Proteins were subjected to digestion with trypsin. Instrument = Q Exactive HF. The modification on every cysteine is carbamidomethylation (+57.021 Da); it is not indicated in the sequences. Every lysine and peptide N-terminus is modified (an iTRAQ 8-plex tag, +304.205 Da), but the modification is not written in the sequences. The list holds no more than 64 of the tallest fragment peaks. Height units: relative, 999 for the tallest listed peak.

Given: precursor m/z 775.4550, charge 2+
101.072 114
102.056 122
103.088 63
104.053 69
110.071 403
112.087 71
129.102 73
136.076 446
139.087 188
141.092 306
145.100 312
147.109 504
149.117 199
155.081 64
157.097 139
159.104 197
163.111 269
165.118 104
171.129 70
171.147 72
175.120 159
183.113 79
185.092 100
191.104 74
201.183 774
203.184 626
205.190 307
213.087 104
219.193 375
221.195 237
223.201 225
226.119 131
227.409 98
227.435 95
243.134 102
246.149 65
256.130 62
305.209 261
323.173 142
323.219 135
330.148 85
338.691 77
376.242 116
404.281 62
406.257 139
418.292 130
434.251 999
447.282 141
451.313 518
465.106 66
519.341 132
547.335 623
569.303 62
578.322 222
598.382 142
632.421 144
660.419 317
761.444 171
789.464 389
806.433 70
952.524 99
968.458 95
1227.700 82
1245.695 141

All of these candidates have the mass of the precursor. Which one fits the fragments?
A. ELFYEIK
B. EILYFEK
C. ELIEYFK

ELIEYFK (C).

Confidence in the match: 95%
Fragment matches:
ion	m/z
immonium E	102.056
immonium Y	136.076
whole tag	305.209
a1	406.257
b1	434.251
y1	451.313
a2	519.341
b2	547.335
y2	598.382
a3	632.421
b3	660.419
y3	761.444
b4	789.464
b5	952.524